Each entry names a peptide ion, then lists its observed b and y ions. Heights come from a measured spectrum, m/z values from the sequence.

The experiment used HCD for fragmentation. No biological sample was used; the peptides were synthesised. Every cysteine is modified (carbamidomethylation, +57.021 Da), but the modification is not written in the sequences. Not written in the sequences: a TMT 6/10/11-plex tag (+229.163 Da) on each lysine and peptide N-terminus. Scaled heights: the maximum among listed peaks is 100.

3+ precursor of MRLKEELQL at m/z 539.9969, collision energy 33
132.102 | 69 [y1]
259.160 | 31 [b2++]
260.160 | 46 [y2]
361.211 | 8 [b1]
373.245 | 62 [y3]
494.331 | 15 [b4++]
551.339 | 8 [y7++]
558.852 | 46 [b5++]
623.373 | 100 [b6++]
629.390 | 15 [y8++]
679.915 | 92 [b7++]
743.944 | 92 [b8++]

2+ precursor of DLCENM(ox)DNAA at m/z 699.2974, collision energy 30
161.092 | 12 [y2]
275.135 | 6 [y3]
345.197 | 24 [b1]
390.162 | 4 [y4]
458.281 | 56 [b2]
618.312 | 92 [b3]
747.354 | 100 [b4]
861.397 | 88 [b5]
1008.433 | 26 [b6]
1123.460 | 16 [b7]
1237.503 | 6 [b8]

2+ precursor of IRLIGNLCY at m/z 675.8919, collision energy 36
182.081 | 18 [y1]
342.112 | 64 [y2]
343.254 | 8 [b1]
363.265 | 7 [b4++]
391.776 | 6 [b5++]
448.798 | 100 [b6++]
455.196 | 3 [y3]
499.355 | 13 [b2]
505.340 | 43 [b7++]
585.355 | 62 [b8++]
612.439 | 5 [b3]
725.523 | 9 [b4]
782.545 | 14 [b5]
896.588 | 97 [b6]
1008.530 | 10 [y8]
1009.672 | 34 [b7]
1169.703 | 5 [b8]